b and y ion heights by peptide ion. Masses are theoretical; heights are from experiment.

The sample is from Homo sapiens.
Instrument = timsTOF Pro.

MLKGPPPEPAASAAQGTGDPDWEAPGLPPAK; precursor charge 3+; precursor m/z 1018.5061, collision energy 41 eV
263.173 4 y5++
624.354 61 b6
696.843 69 y13++
725.354 35 y14++
831.419 86 b18++
868.418 53 y17++
903.936 57 y18++
1018.490 100 y21++
1018.539 55 b10
1392.679 44 y13

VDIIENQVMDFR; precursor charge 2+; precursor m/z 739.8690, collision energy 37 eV
322.187 55 y2
328.187 53 b3
437.214 64 y3
568.255 100 y4
570.313 62 b5
667.323 85 y5
795.382 66 y6
909.425 75 y7
1038.467 97 y8
1151.551 68 y9
1264.635 7 y10

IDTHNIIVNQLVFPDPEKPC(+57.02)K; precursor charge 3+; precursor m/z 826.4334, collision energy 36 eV
379.697 60 y6++
404.196 28 y3
437.210 48 y7++
485.737 50 y8++
510.777 21 b9++
532.291 37 y4
559.271 68 y9++
574.807 73 b10++
581.268 33 b5
631.349 65 b11++
661.334 40 y5
680.883 57 b12++
694.352 50 b6
754.417 45 b13++
758.387 33 y6
807.436 100 b7
873.413 22 y7
892.474 53 y15++
906.504 45 b8
970.466 77 y8
973.505 5 b17++
1006.038 52 y17++
1020.547 24 b9
1117.535 47 y9
1148.606 31 b10
1182.604 41 y20++
1216.603 40 y10
1261.690 24 b11
1360.758 31 b12

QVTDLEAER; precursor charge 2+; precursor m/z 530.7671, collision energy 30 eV
228.134 44 b2
444.209 31 b4
617.325 23 y5
686.336 16 b6
732.352 45 y6
833.400 100 y7
932.468 52 y8

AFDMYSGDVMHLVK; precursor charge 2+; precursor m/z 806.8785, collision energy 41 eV
219.113 38 b2
334.140 97 b3
359.265 24 y3
465.180 39 b4
496.324 48 y4
627.365 26 y5
628.244 17 b5
715.276 28 b6
726.433 20 y6
772.297 32 b7
841.460 15 y7
887.324 10 b8
898.482 46 y8
985.514 100 y9
986.392 20 b9
1148.577 74 y10
1279.617 20 y11
1394.644 23 y12
1466.644 7 b13

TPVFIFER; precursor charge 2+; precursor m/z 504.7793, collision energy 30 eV
298.176 42 b3
451.230 43 y3
564.314 32 y4
711.382 100 y5
810.451 27 y6
907.504 16 y7

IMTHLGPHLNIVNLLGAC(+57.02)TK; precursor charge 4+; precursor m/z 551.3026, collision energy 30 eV
248.160 35 y2
408.191 42 y3
444.231 34 b8++
479.228 34 y4
500.773 37 b9++
536.250 46 y5
557.795 55 b10++
596.323 45 b5
614.337 100 b11++
649.334 17 y6
653.344 31 b6
663.871 9 b12++
720.893 48 b13++
762.418 18 y7
887.456 22 b8
1000.540 15 b9
1114.583 5 b10
1326.735 18 b12

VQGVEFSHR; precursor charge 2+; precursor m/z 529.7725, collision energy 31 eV
285.156 23 b3
312.178 36 y2
399.210 21 y3
546.278 34 y4
675.321 37 y5
774.389 37 y6
831.411 100 y7
959.469 24 y8

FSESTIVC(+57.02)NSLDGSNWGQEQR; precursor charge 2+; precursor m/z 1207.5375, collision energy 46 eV
303.178 93 y2
432.220 71 y3
451.182 69 b4
552.230 78 b5
617.300 98 y5
665.314 100 b6
764.383 63 b7
803.379 36 y6
917.422 72 y7
924.413 43 b8
1038.456 78 b9
1061.476 82 y9
1125.488 67 b10
1176.503 20 y10
1289.587 65 y11
1353.599 48 b12
1650.693 16 y14